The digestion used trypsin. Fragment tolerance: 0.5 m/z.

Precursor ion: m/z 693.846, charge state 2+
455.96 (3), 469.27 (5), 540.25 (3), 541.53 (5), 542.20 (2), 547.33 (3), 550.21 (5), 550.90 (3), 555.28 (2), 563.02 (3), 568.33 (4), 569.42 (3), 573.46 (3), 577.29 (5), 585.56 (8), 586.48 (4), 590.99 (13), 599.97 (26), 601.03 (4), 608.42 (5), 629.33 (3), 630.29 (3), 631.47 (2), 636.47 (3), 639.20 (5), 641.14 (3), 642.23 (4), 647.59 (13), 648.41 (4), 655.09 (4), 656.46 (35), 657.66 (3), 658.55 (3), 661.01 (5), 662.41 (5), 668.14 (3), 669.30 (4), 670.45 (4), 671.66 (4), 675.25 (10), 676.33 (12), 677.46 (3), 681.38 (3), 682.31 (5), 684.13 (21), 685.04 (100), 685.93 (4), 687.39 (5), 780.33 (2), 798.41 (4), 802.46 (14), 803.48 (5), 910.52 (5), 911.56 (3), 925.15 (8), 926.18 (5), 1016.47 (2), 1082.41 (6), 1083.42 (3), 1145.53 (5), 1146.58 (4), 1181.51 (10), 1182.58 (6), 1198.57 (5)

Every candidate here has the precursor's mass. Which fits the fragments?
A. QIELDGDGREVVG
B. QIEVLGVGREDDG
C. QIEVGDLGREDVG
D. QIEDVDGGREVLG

Candidate D, QIEDVDGGREVLG.

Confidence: near certain
Labelled peaks:
m/z 469.27: b4-NH3
m/z 568.33: b5-NH3
m/z 590.99: b11-H2O²⁺
m/z 599.97: b11²⁺
m/z 647.59: b12-H2O²⁺
m/z 656.46: b12²⁺
m/z 682.31: b6-H2O
m/z 685.04: prec-H2O²⁺
m/z 687.39: y7
m/z 802.46: y8
m/z 803.48: y8 13C
m/z 1016.47: y10
m/z 1082.41: b10-NH3
m/z 1083.42: b10-NH3 13C
m/z 1145.53: y11
m/z 1146.58: y11 13C
m/z 1181.51: b11-NH3
m/z 1182.58: b11-NH3 13C
m/z 1198.57: b11